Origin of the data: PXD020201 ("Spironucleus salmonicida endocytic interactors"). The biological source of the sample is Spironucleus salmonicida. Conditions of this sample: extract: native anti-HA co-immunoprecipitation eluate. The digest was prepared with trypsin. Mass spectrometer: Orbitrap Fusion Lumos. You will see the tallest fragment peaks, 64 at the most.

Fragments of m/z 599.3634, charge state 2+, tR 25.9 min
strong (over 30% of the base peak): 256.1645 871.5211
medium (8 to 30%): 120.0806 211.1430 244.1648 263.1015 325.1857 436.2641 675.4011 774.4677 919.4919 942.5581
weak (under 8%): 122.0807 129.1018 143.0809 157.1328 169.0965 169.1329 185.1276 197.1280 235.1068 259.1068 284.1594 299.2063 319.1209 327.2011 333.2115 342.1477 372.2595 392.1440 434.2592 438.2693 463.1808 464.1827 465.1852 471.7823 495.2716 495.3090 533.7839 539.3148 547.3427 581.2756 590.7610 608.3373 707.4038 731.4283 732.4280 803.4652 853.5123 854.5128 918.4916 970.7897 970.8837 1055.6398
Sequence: AALAPVQLTSVK
Est. probability: 0.99
Modifications: none
Bonds covered: 8 of 11
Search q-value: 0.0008
Protein: RRM domain-containing protein (SS50377_12992, V6LQK6)
Position in protein: 21-32
Stretches of unproven order: S10-K12
Identified fragments: 871.5211 = y8; 256.1645 = b3; 942.5581 = y9; 436.2641 = y8++; 675.4011 = y6; 325.1857 = internal PVQ; 774.4677 = y7; 327.2011 = b4; 547.3427 = y5; 539.3148 = internal PVQLT; 129.1018 = y1-H2O; 143.0809 = b2; 197.1280 = internal PV; 1055.6398 = y10; 185.1276 = internal AL; 434.2592 = y4; 299.2063 = a4; 169.1329 = internal PV-CO; 471.7823 = y9++; 438.2693 = internal PVQL; 157.1328 = internal AL-CO; 853.5123 = y8-H2O; 169.0965 = internal AP; 333.2115 = y3